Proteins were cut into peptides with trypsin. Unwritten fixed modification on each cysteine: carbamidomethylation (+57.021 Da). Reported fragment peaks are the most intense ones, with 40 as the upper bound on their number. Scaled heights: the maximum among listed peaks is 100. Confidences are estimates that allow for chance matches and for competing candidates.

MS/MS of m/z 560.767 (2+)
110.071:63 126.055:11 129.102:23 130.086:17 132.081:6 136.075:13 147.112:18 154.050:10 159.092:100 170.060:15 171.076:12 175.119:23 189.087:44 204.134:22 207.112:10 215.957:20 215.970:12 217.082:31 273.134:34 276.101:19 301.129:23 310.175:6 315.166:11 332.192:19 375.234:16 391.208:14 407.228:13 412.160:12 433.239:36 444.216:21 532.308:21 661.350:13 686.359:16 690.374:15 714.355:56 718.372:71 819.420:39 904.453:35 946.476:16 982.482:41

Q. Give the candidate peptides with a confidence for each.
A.
1) SEWGEVTQGK, very high

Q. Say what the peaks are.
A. 159.092 = immonium W, 718.372 = y7, 189.087 = a2, 433.239 = y4, 904.453 = y8, 217.082 = b2, 129.102 = y1-H2O, 204.134 = y2, 532.308 = y5, 444.216 = y8-NH3(2+), 332.192 = y3, 147.112 = y1, 130.086 = y1-NH3, 661.350 = y6, 315.166 = y3-NH3
Likely co-fragmented peptide: HYELSDSIR [z=2] - 175.119 = y1, 301.129 = b2, 375.234 = y3, 690.374 = y6, 819.420 = y7, 982.482 = y8